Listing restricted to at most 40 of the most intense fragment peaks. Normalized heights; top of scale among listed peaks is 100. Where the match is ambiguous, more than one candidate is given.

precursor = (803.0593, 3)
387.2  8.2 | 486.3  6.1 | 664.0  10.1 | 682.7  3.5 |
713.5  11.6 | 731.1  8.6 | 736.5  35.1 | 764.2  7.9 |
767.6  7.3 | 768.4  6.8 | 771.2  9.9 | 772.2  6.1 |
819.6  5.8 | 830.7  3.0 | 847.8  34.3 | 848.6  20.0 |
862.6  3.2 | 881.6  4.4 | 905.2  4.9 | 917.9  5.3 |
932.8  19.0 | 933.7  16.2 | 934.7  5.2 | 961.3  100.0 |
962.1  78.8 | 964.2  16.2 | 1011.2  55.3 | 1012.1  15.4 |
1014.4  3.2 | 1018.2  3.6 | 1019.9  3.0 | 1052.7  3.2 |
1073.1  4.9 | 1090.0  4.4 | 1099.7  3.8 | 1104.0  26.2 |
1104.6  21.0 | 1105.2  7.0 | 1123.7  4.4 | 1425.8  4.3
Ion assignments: 881.6 = y_7+, 664.0 = y_11++, 1425.8 = y_12+ +V, 771.2 = y_13++ +N[Deamidated], 819.6 = y_14++ +P, 847.8 = y_15++ +G, 932.8 = y_17++ +GI, 961.3 = y_18++ +G, 1011.2 = y_19++ +V, 1104.0 = y_20++ +W, 736.5 = y_20+++, 387.2 = b_3+ +SLW, 486.3 = b_4+ +V, 764.2 = b_15++, 1014.4 = b_19++, 713.5 = b_7+ or y_12++
Call: SLWVGGIGPN[Deamidated]VSKDDLEEEFSK
Conf.: fairly high, 95%
Elemental formula: C107H163N25O38
Backbone bonds with an ion: 11 of 21
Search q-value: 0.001

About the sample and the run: Sampled organism(s): Arabidopsis thaliana. Proteins were subjected to digestion with trypsin. Analysis was carried out on LTQ Orbitrap Velos. Low-resolution MS/MS; allow 0.5 m/z on fragment masses.